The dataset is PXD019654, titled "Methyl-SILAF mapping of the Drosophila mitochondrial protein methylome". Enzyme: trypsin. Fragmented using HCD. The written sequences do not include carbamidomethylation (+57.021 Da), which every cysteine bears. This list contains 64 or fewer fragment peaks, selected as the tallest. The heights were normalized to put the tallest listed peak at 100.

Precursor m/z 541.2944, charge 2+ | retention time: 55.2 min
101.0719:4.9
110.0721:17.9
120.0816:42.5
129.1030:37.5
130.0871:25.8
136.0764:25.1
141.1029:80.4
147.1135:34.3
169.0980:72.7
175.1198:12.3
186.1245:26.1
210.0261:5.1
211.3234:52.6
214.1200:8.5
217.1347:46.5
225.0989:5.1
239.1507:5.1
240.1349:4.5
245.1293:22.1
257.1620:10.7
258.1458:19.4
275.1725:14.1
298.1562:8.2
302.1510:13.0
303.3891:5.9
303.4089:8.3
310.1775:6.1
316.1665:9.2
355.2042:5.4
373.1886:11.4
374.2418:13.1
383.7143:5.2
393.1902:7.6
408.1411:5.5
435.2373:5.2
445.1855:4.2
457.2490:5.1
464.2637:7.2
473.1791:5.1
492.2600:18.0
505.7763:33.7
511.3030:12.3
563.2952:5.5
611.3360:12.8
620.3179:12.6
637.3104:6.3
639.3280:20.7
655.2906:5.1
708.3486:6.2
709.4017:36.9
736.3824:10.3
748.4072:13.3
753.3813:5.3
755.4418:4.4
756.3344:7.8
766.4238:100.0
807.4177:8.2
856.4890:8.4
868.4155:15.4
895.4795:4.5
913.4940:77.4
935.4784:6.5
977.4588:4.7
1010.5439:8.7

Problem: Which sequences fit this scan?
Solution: APFGPTHVQK
Chance of being right: 99%

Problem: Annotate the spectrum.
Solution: immonium Q (101.0719), immonium H (110.0721), immonium F (120.0816), y1-H2O (129.1030), y1-NH3 (130.0871), a2 (141.1029), y1 (147.1135), b2 (169.0980), internal PF-CO (217.1347), internal PF (245.1293), y2-H2O (257.1620), y2-NH3 (258.1458), y2 (275.1725), b3-H2O (298.1562), internal PFG (302.1510), b3 (316.1665), y6 2+ (355.2042), b4 (373.1886), y3 (374.2418), y7 2+ (383.7143), internal GPTH (393.1902), internal PTHV (435.2373), y8 2+ (457.2490), y9 2+ (505.7763), y4 (511.3030), internal PTHVQ (563.2952), internal PFGPTH (637.3104), b7 (708.3486), y6 (709.4017), y7-H2O (748.4072), y7 (766.4238), b8 (807.4177), y8-H2O (895.4795), y8 (913.4940), b9 (935.4784), y9 (1010.5439)

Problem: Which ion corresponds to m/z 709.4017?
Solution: The identity of the m/z 709.4017 peak is y6: the last 6 residues (PTHVQK), charge 1+.